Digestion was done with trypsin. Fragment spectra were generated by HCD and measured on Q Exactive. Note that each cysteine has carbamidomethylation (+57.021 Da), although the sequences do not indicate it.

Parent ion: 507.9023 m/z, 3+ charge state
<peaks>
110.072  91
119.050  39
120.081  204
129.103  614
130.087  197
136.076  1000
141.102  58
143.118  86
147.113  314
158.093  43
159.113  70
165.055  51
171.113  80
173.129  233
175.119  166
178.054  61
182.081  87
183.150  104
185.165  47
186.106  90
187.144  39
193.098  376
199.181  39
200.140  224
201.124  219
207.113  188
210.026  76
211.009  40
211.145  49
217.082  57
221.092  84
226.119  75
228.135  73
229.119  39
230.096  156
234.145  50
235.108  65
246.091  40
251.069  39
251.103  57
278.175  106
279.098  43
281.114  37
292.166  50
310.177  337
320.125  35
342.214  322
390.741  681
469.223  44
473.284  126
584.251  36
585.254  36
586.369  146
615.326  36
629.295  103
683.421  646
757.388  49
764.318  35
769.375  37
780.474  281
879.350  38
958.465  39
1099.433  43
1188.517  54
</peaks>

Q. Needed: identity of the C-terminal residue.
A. Lysine, K.

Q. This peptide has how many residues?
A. Number of residues: 13.

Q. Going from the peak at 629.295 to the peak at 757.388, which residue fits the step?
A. It works out to 128.093, which fits lysine (K) (residue mass 128.095).

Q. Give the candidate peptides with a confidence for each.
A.
- IGYDDSNKGFDYK - 99%

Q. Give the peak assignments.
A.
y1 147.113
y2 310.177
y5 629.295
y6 757.388
y8 958.465
y10 1188.517
b2 171.113
y1-H2O 129.103
y1-NH3 130.087
y2-H2O 292.166
a2 143.118
GFD internal 320.125
Imm-F 120.081
Imm-Y 136.076

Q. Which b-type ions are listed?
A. b2.

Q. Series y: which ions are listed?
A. y1, y2, y5, y6, y8 and y10.

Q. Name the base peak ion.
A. You are looking at Imm-Y at m/z 136.076, which corresponds to the immonium ion of tyrosine.

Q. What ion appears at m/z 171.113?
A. m/z 171.113 corresponds to b2, i.e. the first 2 residues (IG), charge 1+.